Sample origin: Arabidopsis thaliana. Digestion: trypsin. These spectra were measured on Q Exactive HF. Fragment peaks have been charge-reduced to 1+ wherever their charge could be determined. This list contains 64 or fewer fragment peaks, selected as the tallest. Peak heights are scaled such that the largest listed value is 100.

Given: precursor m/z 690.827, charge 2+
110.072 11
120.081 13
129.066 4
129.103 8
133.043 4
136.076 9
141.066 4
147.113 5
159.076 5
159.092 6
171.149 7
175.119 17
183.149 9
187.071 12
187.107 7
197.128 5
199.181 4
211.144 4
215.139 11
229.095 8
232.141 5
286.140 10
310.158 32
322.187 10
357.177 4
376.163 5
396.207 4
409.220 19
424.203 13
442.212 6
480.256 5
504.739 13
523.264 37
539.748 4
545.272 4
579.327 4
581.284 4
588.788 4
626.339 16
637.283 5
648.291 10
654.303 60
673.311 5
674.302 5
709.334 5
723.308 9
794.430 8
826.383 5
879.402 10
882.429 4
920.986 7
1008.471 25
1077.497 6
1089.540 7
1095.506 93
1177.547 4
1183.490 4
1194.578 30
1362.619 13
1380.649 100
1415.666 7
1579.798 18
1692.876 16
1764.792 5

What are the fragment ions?
120.081 F immonium | 159.076 a2+ | 175.119 y1+ | 187.071 b2+ | 187.107 internal VS | 286.140 b3+ | 322.187 y2+ | 409.220 y3+ | 424.203 internal SK(+226.08)-H2O | 442.212 internal SK(+226.08) | 504.739 y6++ | 523.264 y4+ | 539.748 y7-NH3++ | 588.788 y8-H2O++ | 637.283 y5-NH3+ | 654.303 y5+ | 709.334 b5-H2O+ | 1008.471 y6+ | 1077.497 y7-H2O+ | 1095.506 y7+ | 1177.547 y8-NH3+ | 1194.578 y8+ | 1380.649 p+

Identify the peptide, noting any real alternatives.
1) ADVSK(+226.08)MNSFR 90%